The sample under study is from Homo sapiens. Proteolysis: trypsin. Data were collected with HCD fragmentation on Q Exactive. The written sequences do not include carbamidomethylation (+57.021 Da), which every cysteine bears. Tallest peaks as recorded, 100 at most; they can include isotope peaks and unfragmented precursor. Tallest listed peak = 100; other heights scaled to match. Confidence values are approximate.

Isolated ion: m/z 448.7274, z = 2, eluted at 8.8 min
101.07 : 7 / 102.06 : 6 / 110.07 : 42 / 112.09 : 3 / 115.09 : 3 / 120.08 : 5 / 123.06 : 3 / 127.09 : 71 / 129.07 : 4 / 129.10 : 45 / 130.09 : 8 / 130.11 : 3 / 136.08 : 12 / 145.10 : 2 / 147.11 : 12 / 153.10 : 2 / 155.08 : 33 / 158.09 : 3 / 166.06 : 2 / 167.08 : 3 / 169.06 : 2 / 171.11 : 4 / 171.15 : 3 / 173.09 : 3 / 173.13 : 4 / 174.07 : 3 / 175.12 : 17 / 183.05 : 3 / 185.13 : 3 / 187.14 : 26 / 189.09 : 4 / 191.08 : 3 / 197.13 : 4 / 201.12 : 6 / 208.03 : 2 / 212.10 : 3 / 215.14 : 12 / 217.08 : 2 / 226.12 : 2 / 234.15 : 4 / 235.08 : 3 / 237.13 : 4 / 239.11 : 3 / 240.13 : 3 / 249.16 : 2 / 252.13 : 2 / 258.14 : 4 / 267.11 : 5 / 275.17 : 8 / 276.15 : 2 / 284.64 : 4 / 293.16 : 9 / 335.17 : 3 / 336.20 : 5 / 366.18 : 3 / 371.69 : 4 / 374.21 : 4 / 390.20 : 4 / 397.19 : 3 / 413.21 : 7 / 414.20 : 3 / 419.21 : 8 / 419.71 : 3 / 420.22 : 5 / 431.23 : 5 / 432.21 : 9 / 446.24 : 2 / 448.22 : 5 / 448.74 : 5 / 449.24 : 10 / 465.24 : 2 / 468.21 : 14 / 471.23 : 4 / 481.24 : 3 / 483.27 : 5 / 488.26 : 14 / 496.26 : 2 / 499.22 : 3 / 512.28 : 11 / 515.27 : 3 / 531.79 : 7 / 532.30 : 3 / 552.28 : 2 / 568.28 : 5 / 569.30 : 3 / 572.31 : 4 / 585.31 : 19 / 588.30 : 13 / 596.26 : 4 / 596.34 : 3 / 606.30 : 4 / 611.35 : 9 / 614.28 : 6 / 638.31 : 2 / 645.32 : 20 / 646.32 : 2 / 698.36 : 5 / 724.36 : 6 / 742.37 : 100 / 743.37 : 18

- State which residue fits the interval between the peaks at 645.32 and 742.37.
  Delta = 97.05; match: proline (P) (residue mass 97.05).

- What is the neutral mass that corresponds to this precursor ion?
  895.440 Da; that is (m/z − 1.00728) times 2.

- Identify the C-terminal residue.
  Lysine (K)

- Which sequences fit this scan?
  GPPGPTDGAK 0.99

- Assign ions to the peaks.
  127.09 is a(2); 129.10 is y(1)-H2O; 130.09 is y(1)-NH3; 130.11 is y(1)-H2O 13C; 147.11 is y(1); 155.08 is b(2); 201.12 is y(2)-NH3; 252.13 is b(3); 258.14 is y(3)-NH3; 275.17 is y(3); 371.69 is y(8)²⁺; 390.20 is y(4); 468.21 is internal PGPTD; 588.30 is y(6); 645.32 is y(7); 646.32 is y(7) 13C; 724.36 is y(8)-H2O; 742.37 is y(8); 743.37 is y(8) 13C